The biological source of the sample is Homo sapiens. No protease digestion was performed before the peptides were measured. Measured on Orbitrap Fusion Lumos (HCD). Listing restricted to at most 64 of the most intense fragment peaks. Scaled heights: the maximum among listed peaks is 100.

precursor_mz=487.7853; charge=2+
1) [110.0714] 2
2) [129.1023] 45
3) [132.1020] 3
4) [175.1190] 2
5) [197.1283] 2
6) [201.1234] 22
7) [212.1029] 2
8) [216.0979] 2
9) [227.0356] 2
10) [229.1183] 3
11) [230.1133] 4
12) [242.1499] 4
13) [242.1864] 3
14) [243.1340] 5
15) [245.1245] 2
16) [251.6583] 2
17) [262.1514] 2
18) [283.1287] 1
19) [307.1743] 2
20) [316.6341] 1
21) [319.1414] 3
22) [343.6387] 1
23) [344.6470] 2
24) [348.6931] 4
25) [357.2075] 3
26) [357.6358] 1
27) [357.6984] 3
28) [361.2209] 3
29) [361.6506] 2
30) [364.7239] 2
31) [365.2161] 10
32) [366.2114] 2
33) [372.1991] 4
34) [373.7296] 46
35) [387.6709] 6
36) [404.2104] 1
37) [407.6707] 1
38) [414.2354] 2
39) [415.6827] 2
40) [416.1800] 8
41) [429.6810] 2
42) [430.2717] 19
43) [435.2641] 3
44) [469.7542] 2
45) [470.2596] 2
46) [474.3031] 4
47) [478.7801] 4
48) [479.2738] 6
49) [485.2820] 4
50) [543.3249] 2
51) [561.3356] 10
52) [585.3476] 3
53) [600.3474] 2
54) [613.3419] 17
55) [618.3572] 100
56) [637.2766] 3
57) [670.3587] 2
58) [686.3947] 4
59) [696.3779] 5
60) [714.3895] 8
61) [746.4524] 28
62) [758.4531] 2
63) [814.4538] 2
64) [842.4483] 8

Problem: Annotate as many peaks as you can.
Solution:
y(1) 175.1190
y(2) 262.1514
y(3) 361.2209
y(4) 474.3031
y(5) 561.3356
y(6) 618.3572
y(7) 746.4524
y(7)++ 373.7296
y(8)++ 430.2717
b(2) 229.1183
b(4) 414.2354
y(2)-NH3 245.1245
y(5)-H2O 543.3249
y(6)-H2O 600.3474
y(7)-H2O++ 364.7239
y(7)-NH3++ 365.2161
a(2) 201.1234
p-H2O++ 478.7801
p-NH3++ 479.2738
internal LK 242.1864

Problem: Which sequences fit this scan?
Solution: DLKGSLVSR (secure)

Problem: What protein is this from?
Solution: Phosphatidylinositol 5-phosphate 4-kinase type-2 gamma (PIP4K2C, Q8TBX8), residues 218 to 226.

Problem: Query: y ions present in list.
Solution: y1, y2, y3, y4, y5, y6, y7 and y8.

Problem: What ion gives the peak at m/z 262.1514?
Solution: The ion y(2) accounts for m/z 262.1514: the last 2 residues (SR), charge 1+.

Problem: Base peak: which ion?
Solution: m/z 618.3572 is labelled y(6), which refers to the last 6 residues (GSLVSR), charge 1+.